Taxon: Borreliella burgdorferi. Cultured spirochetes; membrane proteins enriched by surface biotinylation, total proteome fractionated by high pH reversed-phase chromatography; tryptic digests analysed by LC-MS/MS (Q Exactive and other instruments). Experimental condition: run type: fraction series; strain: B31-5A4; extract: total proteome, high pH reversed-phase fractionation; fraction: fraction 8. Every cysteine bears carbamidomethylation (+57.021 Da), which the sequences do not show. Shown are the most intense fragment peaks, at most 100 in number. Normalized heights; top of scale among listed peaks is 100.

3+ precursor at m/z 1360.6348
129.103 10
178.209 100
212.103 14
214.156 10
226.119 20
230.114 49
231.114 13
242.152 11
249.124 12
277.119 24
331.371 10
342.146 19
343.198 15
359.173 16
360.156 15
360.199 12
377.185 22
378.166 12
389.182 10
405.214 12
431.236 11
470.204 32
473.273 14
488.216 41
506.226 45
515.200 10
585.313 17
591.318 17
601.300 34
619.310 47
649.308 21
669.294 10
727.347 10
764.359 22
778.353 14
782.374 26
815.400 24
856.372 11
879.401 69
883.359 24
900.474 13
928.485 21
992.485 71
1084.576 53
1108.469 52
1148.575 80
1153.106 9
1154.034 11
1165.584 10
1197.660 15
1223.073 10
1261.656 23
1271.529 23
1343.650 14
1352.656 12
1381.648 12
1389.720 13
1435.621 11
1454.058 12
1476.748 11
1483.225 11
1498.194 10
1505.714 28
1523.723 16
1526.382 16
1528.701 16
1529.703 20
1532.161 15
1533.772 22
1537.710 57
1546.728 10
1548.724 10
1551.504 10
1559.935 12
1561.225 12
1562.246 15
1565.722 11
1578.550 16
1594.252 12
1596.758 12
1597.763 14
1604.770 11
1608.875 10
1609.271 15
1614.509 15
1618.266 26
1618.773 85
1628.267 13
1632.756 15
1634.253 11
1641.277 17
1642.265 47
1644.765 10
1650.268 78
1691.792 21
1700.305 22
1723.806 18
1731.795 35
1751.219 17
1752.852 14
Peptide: no confident match
Precursor neutral mass: 4078.883 Da